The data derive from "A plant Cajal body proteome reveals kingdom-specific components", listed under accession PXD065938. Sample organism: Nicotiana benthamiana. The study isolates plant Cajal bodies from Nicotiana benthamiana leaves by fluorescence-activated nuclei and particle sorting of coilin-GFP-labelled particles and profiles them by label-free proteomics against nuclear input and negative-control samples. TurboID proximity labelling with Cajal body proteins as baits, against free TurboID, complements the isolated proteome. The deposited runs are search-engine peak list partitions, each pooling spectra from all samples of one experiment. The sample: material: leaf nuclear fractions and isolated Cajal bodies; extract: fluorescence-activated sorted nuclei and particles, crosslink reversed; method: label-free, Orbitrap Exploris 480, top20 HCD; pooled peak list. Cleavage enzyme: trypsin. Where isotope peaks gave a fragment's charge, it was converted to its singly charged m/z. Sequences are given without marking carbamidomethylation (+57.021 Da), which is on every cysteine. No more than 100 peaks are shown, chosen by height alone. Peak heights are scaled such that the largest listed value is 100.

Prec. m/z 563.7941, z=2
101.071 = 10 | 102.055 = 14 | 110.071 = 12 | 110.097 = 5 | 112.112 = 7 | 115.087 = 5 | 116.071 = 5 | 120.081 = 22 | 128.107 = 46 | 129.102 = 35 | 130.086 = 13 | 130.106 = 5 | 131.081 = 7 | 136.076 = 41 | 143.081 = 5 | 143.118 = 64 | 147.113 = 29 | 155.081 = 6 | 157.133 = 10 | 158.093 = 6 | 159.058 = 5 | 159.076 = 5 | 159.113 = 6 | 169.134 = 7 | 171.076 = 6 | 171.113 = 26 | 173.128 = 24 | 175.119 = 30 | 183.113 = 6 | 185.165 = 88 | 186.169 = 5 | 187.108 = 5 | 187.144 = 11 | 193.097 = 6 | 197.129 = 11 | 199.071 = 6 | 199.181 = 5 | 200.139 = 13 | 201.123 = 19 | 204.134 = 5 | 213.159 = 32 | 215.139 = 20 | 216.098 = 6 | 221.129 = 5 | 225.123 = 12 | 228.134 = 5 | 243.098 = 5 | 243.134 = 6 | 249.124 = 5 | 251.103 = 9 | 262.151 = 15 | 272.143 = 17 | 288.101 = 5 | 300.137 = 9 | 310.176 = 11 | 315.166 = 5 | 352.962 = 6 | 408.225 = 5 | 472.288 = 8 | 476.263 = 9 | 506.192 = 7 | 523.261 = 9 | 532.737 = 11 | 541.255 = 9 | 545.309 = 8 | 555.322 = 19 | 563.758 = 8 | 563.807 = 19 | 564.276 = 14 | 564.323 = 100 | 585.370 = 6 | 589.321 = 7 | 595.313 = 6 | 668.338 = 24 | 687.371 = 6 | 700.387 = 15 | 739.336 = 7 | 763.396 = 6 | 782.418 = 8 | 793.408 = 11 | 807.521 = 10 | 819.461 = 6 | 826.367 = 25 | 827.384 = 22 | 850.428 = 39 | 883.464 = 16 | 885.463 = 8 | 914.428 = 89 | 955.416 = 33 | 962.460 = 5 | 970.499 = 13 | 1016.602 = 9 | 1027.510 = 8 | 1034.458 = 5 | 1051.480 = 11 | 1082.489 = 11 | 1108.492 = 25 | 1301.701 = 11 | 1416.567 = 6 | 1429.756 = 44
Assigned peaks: 147.113 y_1+ | 310.176 y_2+ | 914.428 y_8+ | 1027.510 y_9+ | 213.159 b_2+ | 129.102 y_1-H2O+ | 130.086 y_1-NH3+ | 763.396 y_7-CH4SO+ | 850.428 y_8-CH4SO+ | 962.460 b_9-H2O+ | 185.165 a_2+ | 136.076 Imm-Y | 130.106 y_1-H2O+ M+1 | 186.169 a_2+ M+1
Match: VLSGM[+15.9949]DVVYK - very high
Modifications: oxidation on M5
Calculated monoisotopic mass: 1125.5740 Da
Precursor mass error: -0.3 ppm
Observed mass: 1125.574 Da